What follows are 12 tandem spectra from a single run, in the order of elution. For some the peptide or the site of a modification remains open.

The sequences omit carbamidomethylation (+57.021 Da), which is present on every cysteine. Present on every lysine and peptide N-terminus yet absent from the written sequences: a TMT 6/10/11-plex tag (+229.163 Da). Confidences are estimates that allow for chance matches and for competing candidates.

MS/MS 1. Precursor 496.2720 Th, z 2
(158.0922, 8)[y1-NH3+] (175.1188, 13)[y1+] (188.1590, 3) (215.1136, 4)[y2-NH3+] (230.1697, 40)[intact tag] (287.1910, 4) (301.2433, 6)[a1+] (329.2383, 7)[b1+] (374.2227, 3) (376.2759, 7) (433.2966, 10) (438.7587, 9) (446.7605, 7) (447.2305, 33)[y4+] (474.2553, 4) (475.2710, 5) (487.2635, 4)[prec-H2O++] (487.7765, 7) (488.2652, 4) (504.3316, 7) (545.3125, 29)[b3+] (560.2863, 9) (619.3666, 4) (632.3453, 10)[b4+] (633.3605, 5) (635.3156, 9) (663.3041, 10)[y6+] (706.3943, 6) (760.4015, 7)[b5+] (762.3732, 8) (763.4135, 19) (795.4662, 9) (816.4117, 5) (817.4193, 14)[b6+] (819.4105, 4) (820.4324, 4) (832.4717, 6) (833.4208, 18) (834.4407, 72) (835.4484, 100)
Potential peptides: {"VTDSQGR": 0.98}
Modified residues: only the fixed ones; Molecular formula: C37[13C]4H71N12[15N]O15; Cleavages seen: 5 of 6

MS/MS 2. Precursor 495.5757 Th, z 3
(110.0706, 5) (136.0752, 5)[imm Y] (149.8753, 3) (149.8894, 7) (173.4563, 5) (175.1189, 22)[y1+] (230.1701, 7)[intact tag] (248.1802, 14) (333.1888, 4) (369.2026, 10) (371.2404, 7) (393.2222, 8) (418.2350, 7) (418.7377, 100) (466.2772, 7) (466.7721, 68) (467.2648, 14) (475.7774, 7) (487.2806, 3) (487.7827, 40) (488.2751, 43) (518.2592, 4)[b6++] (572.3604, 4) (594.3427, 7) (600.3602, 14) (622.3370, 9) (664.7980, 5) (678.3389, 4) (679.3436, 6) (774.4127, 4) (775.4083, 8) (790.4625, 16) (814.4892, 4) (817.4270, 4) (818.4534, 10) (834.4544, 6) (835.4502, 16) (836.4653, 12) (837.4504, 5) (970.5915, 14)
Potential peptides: {"DRDQYQMSGR": 0.60}

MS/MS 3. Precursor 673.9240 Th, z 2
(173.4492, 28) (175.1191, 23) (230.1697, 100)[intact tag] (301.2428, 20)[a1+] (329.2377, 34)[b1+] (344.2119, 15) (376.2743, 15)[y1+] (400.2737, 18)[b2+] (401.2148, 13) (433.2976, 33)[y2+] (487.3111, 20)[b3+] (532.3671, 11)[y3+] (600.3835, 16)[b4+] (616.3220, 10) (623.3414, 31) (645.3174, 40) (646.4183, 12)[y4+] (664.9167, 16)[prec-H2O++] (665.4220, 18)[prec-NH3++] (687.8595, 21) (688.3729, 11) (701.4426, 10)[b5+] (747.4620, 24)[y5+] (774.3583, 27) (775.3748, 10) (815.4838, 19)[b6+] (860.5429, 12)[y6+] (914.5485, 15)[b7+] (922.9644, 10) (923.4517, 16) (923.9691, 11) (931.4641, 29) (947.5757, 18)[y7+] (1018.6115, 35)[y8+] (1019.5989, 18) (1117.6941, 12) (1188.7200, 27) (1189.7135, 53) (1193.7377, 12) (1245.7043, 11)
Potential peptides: {"VASLTNVGK": 0.99}
Modified residues: only the fixed ones; Molecular formula: C54[13C]8H109N13[15N]2O17; Cleavages seen: 8 of 8

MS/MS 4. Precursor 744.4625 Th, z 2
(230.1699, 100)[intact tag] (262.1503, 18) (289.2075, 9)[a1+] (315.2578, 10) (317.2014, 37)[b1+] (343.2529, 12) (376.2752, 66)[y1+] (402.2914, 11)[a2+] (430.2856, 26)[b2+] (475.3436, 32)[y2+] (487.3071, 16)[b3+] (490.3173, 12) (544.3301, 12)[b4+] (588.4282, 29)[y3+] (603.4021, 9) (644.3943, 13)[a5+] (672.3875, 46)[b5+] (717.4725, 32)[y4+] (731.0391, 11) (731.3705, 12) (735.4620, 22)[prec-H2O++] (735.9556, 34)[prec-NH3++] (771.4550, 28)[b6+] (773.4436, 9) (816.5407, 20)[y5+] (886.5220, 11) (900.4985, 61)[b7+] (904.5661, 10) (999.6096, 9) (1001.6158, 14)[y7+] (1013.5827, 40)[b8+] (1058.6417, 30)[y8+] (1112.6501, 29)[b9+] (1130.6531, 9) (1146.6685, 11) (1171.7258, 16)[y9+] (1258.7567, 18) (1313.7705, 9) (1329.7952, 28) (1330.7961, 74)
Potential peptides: {"SLGGQVEIVK": 0.99}
Modified residues: only the fixed ones; Molecular formula: C61[13C]8H120N14[15N]2O19; Cleavages seen: 9 of 9

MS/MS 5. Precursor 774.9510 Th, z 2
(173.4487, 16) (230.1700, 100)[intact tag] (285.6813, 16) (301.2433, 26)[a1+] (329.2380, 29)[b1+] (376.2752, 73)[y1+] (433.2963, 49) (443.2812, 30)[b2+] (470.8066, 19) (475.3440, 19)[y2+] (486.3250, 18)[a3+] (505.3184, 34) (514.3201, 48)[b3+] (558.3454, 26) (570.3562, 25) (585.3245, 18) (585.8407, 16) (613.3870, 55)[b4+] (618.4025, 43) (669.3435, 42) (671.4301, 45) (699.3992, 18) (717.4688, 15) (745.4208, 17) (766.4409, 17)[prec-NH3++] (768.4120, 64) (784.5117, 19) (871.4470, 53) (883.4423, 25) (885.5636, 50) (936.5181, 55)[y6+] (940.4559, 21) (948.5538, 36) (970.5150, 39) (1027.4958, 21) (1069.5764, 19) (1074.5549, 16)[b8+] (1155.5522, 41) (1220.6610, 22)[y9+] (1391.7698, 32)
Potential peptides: {"VNAVCPGFVK": 0.99}
Modified residues: only the fixed ones; Molecular formula: C65[13C]8H119N15[15N]2O17S; Cleavages seen: 6 of 9

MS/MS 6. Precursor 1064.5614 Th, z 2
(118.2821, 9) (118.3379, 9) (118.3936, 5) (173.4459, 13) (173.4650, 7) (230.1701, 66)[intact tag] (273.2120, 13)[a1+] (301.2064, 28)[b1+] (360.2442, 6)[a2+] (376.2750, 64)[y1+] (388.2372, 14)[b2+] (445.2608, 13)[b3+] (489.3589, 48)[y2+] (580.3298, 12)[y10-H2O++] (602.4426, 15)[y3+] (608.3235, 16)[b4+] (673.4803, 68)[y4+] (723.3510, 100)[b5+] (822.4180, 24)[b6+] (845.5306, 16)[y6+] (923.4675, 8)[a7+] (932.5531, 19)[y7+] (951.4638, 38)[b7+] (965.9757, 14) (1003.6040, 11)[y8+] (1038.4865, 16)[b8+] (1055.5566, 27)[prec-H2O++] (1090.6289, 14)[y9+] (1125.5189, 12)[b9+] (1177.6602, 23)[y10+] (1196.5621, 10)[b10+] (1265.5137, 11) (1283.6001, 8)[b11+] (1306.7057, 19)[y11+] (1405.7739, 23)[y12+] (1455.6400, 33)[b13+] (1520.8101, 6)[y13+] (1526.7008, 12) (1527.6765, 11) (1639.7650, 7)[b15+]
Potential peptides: {"ASGYDVESSASGDAILK": 0.99}
Modified residues: only the fixed ones; Molecular formula: C86[13C]8H152N20[15N]2O33; Cleavages seen: 15 of 16

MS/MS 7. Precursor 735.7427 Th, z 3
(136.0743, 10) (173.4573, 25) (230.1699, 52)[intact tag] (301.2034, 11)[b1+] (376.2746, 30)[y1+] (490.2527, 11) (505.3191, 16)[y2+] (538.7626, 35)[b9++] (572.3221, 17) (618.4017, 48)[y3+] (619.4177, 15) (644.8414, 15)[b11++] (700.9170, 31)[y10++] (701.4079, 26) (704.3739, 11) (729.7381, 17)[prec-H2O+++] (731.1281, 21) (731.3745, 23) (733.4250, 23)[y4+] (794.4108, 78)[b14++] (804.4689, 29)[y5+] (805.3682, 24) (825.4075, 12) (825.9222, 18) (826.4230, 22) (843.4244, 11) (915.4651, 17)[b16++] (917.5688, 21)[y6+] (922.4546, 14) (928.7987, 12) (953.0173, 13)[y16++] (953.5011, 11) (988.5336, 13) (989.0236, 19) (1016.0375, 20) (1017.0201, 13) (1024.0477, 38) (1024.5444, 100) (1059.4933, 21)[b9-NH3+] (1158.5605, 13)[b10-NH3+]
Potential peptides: {"ASSGSADRDVILADLEK": 0.99}
Modified residues: only the fixed ones; Molecular formula: C88[13C]8H163N23[15N]2O33; Cleavages seen: 9 of 16; Organism: Arabidopsis thaliana

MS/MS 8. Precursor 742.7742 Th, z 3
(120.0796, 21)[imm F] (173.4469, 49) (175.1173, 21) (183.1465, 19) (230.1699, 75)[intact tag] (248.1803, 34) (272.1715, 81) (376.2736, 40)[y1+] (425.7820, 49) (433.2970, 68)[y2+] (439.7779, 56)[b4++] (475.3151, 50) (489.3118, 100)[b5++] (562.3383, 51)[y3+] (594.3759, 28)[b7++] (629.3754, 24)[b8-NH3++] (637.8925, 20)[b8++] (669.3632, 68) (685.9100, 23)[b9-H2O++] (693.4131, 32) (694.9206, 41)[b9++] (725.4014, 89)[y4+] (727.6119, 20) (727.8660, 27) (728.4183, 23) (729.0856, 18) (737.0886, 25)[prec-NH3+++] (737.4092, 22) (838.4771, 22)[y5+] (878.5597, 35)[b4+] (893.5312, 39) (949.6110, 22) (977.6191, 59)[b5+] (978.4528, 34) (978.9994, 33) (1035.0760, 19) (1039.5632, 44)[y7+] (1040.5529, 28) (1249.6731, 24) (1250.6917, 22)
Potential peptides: {"KGSFVPISNLYEGK": 0.99}
Modified residues: only the fixed ones; Molecular formula: C95[13C]12H171N20[15N]3O27; Cleavages seen: 9 of 13

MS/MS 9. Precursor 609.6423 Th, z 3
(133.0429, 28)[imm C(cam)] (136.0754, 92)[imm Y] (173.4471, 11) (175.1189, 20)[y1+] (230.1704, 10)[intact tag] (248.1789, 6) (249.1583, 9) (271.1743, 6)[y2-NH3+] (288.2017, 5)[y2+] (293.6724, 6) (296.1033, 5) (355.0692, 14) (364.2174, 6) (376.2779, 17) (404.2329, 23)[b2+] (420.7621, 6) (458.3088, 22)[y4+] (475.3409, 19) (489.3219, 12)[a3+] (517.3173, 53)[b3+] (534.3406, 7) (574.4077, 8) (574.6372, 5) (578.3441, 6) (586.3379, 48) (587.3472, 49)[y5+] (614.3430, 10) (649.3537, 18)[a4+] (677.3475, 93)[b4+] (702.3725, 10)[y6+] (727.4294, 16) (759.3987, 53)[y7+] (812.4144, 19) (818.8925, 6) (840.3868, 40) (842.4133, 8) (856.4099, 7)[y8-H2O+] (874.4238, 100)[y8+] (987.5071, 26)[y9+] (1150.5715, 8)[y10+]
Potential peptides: {"SSICYIDGDEGILR": 0.99}
Modified residues: only the fixed ones; Molecular formula: C75[13C]4H128N19[15N]O27S; Cleavages seen: 11 of 13

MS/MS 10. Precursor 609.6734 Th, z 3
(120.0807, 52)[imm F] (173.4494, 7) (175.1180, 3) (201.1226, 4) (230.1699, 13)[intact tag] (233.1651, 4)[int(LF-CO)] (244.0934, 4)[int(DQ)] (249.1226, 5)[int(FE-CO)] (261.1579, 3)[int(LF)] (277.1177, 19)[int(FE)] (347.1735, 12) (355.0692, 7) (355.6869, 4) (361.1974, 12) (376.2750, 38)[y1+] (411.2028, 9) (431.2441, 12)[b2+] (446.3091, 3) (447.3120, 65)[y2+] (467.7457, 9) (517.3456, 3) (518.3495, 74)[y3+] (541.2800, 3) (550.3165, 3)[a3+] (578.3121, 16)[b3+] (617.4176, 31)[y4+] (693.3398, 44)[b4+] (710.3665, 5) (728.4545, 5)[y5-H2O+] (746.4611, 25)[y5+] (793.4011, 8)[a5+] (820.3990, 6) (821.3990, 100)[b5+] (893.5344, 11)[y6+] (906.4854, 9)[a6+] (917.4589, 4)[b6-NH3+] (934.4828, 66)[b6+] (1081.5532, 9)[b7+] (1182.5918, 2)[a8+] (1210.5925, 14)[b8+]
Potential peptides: {"SNFDQLFEVAAK": 0.99}
Modified residues: only the fixed ones; Molecular formula: C78[13C]8H133N17[15N]2O24; Cleavages seen: 10 of 11; Organism: Arabidopsis thaliana

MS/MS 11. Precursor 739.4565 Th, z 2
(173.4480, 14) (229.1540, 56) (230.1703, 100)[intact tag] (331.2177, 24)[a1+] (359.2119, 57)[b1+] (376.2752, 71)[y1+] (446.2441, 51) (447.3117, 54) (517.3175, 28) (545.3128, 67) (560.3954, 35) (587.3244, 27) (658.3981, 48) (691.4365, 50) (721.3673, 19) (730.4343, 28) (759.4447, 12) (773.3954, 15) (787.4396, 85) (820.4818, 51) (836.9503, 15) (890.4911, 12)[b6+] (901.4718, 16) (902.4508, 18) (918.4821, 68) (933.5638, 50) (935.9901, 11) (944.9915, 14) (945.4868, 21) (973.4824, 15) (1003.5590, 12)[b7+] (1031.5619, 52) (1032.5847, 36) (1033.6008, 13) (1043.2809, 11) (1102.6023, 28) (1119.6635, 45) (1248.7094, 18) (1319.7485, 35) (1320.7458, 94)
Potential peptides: {"EALAEFLVK": 0.35, "EAIAEFLVK": 0.35}
Probably co-isolated: ESVLEMLAK, 2+, precursor 739.44. Ions: b2+ 446.2441, y2+ 447.3117, b3+ 545.3128, y3+ 560.3954, b4+ 658.3981, y4+ 691.4365, b5+ 787.4396, y5+ 820.4818, b6+ 918.4821, y6+ 933.5638, b7+ 1031.5619, b8+ 1102.6023, y8+ 1119.6635

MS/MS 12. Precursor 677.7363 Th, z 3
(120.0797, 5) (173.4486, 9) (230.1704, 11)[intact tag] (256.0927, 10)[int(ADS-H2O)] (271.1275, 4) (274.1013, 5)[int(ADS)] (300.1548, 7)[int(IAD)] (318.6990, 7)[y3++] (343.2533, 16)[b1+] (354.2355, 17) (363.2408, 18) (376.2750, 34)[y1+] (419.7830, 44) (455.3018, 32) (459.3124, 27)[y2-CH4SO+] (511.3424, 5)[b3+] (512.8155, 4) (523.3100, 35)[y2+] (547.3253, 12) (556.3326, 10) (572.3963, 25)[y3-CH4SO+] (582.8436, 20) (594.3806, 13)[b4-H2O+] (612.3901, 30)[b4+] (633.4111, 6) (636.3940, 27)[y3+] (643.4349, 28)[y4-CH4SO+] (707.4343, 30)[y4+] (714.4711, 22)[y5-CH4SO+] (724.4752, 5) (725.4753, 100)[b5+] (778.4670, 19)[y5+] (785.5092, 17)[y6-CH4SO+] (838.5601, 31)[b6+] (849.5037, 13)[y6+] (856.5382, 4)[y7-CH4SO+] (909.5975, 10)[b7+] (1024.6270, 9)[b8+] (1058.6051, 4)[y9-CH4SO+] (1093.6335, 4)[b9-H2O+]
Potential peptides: {"IPATLIADSAAAALM(+15.99)K": 0.99}
Modified residues: oxidation on M15; Molecular formula: C85[13C]8H161N19[15N]2O26S; Cleavages seen: 13 of 15

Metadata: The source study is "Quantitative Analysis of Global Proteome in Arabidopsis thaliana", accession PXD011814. The sample was taken from Arabidopsis thaliana. Sample details: material: seedling. The protease used was trypsin. Measured on Q Exactive (HCD).